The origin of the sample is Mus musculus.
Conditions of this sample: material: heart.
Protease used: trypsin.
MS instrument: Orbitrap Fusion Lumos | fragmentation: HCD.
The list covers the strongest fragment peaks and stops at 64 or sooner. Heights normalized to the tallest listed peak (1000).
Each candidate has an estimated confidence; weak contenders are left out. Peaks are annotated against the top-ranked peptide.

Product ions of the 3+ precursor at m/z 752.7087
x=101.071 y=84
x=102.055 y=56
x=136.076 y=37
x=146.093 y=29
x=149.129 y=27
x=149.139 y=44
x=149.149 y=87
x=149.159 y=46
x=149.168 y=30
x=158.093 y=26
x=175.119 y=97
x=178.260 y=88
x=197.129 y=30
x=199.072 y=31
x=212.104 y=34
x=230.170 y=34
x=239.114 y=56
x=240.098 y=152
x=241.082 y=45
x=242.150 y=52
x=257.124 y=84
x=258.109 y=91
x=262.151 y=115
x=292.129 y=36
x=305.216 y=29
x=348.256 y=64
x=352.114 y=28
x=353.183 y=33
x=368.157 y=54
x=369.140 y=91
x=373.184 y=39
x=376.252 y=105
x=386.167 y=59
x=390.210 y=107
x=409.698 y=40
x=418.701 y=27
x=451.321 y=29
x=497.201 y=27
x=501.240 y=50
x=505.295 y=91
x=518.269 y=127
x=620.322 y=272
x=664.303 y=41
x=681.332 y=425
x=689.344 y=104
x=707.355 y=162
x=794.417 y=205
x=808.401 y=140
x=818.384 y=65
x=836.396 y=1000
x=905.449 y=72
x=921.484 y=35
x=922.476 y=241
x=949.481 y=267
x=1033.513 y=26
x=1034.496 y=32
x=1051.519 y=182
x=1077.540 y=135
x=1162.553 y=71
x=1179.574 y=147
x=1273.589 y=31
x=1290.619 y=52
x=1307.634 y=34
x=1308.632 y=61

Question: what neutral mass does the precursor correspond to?
(m/z − 1.00728) × 3 = 2255.104 Da.

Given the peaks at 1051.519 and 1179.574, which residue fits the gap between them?
The gap amounts to 128.055; the matching residue is glutamine (Q) at residue mass 128.059.

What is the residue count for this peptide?
16 residues.

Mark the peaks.
175.119 y1, 262.151 y2, 390.210 y3, 518.269 y4, 681.332 y5, 794.417 y6, 922.476 y7, 1051.519 y8, 1179.574 y9, 1307.634 y10, 376.252 b1, 505.295 b2, 620.322 b3, 707.355 b4, 836.396 b5, 949.481 b6, 1077.540 b7, 158.093 y1-NH3, 373.184 y3-NH3, 501.240 y4-NH3, 664.303 y5-NH3, 905.449 y7-NH3, 1033.513 y8-H2O, 1034.496 y8-NH3, 1162.553 y9-NH3, 1290.619 y10-NH3, 689.344 b4-H2O, 818.384 b5-H2O, 348.256 a1, 808.401 a5, 921.484 a6, 240.098 QE-H2O internal, 242.150 IQ internal, 257.124 QQ internal, 258.109 QE internal, 292.129 YQ internal, 368.157 QQE-H2O internal, 386.167 QQE internal, 101.071 imm(Q), 102.055 imm(E), 136.076 imm(Y), 305.216 tag ion

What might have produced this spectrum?
[TMTpro]-AEDSEIQQEQIYQQSR
Confidence in the match: 99%

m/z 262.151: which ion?
You are looking at y2 at m/z 262.151, which corresponds to the last 2 residues (SR), charge 1+.

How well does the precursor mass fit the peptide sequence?
The m/z calculates to 752.7070, so the error is +2.3 ppm.

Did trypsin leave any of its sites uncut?
Missed sites: 0.

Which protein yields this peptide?
UPF0449 protein C19orf25 homolog (Q9D7E4), residues 52 to 67.